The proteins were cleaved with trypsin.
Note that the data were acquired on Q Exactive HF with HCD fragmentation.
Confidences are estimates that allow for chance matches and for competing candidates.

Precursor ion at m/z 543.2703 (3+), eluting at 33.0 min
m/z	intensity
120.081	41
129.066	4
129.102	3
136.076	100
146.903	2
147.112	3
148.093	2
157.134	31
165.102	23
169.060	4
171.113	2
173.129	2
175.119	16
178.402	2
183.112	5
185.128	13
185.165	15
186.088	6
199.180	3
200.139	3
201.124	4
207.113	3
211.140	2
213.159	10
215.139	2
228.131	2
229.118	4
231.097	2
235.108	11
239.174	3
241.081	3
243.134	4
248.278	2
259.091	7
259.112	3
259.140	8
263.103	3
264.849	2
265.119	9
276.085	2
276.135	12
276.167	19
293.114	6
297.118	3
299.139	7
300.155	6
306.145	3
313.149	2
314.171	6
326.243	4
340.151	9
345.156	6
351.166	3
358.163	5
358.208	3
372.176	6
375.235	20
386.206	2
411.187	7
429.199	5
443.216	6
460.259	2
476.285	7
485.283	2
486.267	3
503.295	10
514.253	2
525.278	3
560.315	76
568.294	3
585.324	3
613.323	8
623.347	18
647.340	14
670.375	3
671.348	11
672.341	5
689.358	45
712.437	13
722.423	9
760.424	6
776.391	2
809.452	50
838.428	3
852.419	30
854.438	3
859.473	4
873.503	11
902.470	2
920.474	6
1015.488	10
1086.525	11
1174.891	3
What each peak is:
| m/z | ion |
|---|---|
| 175.119 | y1 +R |
| 276.167 | y2 +T |
| 375.235 | y3 +V |
| 503.295 | y4 +Q |
| 560.315 | y5 +G |
| 689.358 | y6 +E |
| 852.419 | y7 +Y |
| 1015.488 | y8 +Y |
| 1086.525 | y9 +A |
| 185.128 | b2 +AL |
| 314.171 | b3 +E |
| 443.216 | b4 +E |
| 613.323 | b6 +VA |
| 776.391 | b7 +Y |
| 259.140 | y2-NH3 |
| 358.208 | y3-NH3 |
| 485.283 | y4-H2O |
| 486.267 | y4-NH3 |
| 671.348 | y6-H2O |
| 672.341 | y6-NH3 |
| 157.134 | a2 |
| 585.324 | a6 |
| 171.113 | int(VA) |
| 173.129 | int(VT-CO) |
| 183.112 | int(VT-H2O) |
| 186.088 | int(GQ) |
| 201.124 | int(VT) |
| 207.113 | int(AY-CO) |
| 215.139 | int(LE-CO) |
| 229.118 | int(EV) |
| 231.097 | int(EE-CO) |
| 235.108 | int(AY) |
| 241.081 | int(EE-H2O) |
| 243.134 | int(LE) |
| 259.091 | int(EE) |
| 265.119 | int(YE-CO) |
| 293.114 | int(YE) |
| 300.155 | int(EVA) |
| 340.151 | int(EEV-H2O) |
| 358.163 | int(EEV) |
| 372.176 | int(LEE) |
| 386.206 | int(GQVT) |
| 429.199 | int(EEVA) |
| 136.076 | Y immonium |
Suggested sequence: ALEEVAYYEGQVTR (99%)
Mods: none | Theoretical neutral mass: 1626.7890 Da | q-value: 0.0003 | Neutral mass: 1626.789 Da | Order taken from the database: A1-L2